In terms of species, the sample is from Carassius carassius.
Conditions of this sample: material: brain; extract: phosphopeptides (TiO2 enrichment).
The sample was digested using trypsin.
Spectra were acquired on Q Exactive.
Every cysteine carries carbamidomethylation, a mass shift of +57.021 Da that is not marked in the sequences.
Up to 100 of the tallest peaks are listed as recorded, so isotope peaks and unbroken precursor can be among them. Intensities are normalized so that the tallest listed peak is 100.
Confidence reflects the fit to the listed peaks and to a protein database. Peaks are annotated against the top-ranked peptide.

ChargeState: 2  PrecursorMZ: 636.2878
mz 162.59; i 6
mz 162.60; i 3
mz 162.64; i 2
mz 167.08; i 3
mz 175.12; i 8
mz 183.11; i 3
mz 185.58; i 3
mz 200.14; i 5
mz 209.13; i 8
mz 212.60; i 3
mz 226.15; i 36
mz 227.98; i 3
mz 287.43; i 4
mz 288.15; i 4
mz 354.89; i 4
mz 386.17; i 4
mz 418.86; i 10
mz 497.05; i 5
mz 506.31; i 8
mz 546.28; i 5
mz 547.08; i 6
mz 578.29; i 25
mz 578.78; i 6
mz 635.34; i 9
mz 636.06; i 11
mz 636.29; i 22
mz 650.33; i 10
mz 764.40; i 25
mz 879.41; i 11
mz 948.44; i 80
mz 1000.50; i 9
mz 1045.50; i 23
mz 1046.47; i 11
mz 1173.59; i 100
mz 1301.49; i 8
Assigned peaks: [(175.12, "y1"), (506.31, "y4"), (764.40, "y6"), (879.41, "y7"), (226.15, "b2"), (948.44, "y8-H3PO4"), (1045.50, "y9-H3PO4"), (209.13, "b2-NH3"), (636.29, "precursor++")]
Possible peptides:
#1 KPS[Phospho]DEEFALR (confidence 0.99)
Calculated monoisotopic mass: 1270.5595 Da | Precursor mass error: +1.2 ppm | Share of listed intensity explained: 46% | Bonds covered: 5 of 9 | Observed mass: 1270.561 Da